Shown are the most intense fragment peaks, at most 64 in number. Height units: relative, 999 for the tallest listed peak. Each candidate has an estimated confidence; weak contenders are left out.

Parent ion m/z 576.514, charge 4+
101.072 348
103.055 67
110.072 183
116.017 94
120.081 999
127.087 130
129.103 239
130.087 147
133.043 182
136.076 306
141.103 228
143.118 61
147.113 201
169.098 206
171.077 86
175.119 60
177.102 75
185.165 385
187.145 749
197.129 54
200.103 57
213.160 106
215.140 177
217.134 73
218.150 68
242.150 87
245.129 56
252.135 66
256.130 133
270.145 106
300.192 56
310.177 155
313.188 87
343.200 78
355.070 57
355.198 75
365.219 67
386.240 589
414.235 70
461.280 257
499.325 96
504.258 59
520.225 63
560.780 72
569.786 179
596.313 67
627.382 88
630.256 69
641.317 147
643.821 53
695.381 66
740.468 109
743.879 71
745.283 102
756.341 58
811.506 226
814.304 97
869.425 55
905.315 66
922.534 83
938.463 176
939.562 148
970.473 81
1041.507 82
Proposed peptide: [Carbamidomethyl]-TPVC[Carbamidomethyl]DDC[Carbamidomethyl]IFPATIDHGHYK [favoured, 70%]; alternatively anything else [outside chance, 30%]
Precursor neutral mass: 2302.027 Da
Fragment matches: 110.07 = immonium H, 120.08 = immonium F, 129.10 = y1-H2O, 130.09 = y1-NH3, 133.04 = immonium C(cam), 136.08 = immonium Y, 147.11 = y1, 252.14 = int. PAT-H2O, 256.13 = b2, 270.15 = int. PAT, 310.18 = y2, 355.20 = b3, 504.26 = y4, 560.78 = y10-H2O++, 569.79 = y10++, 630.26 = b5, 641.32 = y5, 745.28 = b6, 756.34 = y6, 869.43 = y7, 905.32 = b7, 970.47 = y8, 1041.51 = y9

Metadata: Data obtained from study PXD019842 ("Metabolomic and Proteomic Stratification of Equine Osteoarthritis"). The sample analysed here came from Equus caballus. Synovial fluid from horses with varying osteoarthritis severity was analysed by label-free proteomics, both native and after ProteoMiner depletion. The study aims to find protein markers that stratify osteoarthritis severity. Digestion: trypsin. The instrument used was Q Exactive.